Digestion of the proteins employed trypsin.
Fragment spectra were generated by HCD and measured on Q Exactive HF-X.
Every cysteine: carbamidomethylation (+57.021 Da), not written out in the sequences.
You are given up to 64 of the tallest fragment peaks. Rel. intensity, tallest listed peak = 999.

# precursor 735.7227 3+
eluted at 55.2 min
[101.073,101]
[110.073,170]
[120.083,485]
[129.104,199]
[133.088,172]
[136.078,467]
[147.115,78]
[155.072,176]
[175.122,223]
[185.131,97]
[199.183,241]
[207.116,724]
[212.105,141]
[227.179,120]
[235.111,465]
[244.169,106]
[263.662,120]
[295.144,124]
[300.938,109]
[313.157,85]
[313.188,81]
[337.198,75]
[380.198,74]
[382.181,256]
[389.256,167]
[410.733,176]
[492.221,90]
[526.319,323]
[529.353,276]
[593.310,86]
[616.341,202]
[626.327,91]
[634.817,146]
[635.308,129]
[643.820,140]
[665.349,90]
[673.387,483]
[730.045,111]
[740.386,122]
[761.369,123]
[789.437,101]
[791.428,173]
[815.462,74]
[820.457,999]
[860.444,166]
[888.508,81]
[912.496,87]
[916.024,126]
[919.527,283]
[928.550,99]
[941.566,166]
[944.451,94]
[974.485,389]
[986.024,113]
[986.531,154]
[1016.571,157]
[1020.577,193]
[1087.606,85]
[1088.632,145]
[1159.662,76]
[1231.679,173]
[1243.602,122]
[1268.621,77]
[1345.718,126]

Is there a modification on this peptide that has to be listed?
No modifications to list.

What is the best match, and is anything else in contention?
AYFLEHVNPNTVFFHTLR [0.99]

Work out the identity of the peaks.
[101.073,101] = unknown
[110.073,170] = imm(H)
[120.083,485] = imm(F)
[129.104,199] = unknown
[133.088,172] = unknown
[136.078,467] = imm(Y)
[147.115,78] = unknown
[155.072,176] = unknown
[175.122,223] = y1
[185.131,97] = unknown
[199.183,241] = unknown
[207.116,724] = a2
[212.105,141] = NP internal
[227.179,120] = unknown
[235.111,465] = b2
[244.169,106] = unknown
[263.662,120] = y4++
[295.144,124] = PNT-H2O internal
[300.938,109] = unknown
[313.157,85] = PNT internal
[313.188,81] = unknown
[337.198,75] = y5++
[380.198,74] = LEH internal
[382.181,256] = b3
[389.256,167] = y3
[410.733,176] = y6++
[492.221,90] = unknown
[526.319,323] = y4
[529.353,276] = unknown
[593.310,86] = unknown
[616.341,202] = y10++
[626.327,91] = unknown
[634.817,146] = b11-H2O++
[635.308,129] = b11-NH3++
[643.820,140] = b11++
[665.349,90] = unknown
[673.387,483] = y5
[730.045,111] = prec-NH3+++
[740.386,122] = unknown
[761.369,123] = b6
[789.437,101] = unknown
[791.428,173] = y13++
[815.462,74] = unknown
[820.457,999] = y6
[860.444,166] = b7
[888.508,81] = unknown
[912.496,87] = y15++
[916.024,126] = unknown
[919.527,283] = y7
[928.550,99] = unknown
[941.566,166] = unknown
[944.451,94] = unknown
[974.485,389] = b8
[986.024,113] = y16++
[986.531,154] = y16++ 13C
[1016.571,157] = unknown
[1020.577,193] = y8
[1087.606,85] = unknown
[1088.632,145] = unknown
[1159.662,76] = unknown
[1231.679,173] = y10
[1243.602,122] = unknown
[1268.621,77] = b11-H2O
[1345.718,126] = y11